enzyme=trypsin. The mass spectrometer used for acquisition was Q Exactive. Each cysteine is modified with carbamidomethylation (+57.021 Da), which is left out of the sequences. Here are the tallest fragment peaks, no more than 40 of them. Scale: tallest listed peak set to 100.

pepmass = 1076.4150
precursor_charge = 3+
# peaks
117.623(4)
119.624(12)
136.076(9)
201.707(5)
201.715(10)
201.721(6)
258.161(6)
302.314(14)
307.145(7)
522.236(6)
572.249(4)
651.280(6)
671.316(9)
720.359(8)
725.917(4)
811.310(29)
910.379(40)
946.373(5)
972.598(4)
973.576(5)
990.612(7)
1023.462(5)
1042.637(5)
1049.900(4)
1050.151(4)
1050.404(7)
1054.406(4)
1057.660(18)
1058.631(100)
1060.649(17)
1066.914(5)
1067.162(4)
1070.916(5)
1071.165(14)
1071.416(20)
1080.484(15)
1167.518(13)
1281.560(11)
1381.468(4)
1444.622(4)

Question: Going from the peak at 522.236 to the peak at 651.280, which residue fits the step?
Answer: The gap is 129.044, which matches glutamate (E), residue mass 129.043.

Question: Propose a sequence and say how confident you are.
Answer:
* WVNDGVCDCCDGTDEYNSGIVCENTCK (almost certain, 99%)

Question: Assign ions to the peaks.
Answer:
| m/z | ion |
|---|---|
| 136.076 | immonium Y |
| 258.161 | a2 |
| 307.145 | y2 |
| 522.236 | y4 |
| 572.249 | b5 |
| 651.280 | y5 |
| 671.316 | b6 |
| 811.310 | y6 |
| 910.379 | y7 |
| 946.373 | b8 |
| 1023.462 | y8 |
| 1080.484 | y9 |
| 1167.518 | y10 |
| 1281.560 | y11 |
| 1381.468 | b11 |
| 1444.622 | y12 |

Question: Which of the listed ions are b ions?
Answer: b5, b6, b8 and b11.

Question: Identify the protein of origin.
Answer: Glucosidase 2 subunit beta (PRKCSH, Q28034), residues 90 to 116.